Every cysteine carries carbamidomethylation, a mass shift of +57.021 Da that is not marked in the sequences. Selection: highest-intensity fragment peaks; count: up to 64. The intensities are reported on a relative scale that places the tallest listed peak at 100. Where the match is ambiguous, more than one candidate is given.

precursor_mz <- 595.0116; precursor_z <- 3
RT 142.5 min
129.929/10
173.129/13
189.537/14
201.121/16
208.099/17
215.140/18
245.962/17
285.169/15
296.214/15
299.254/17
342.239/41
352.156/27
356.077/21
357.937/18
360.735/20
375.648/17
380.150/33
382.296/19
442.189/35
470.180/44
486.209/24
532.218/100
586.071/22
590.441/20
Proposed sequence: VTVPESSLITLETAPLL [0.60]
Precursor neutral mass: 1782.013 Da
Marked peaks:
* 173.129 = a2
* 201.121 = b2
* 342.239 = y3

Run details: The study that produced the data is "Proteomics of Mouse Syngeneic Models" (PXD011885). Species sampled: Mus musculus. Sample conditions: strain: LLCsr; tumor type: lung cancer; extract: membrane-enriched fraction. The protease used was trypsin. Instrument: Q Exactive; fragmentation: HCD.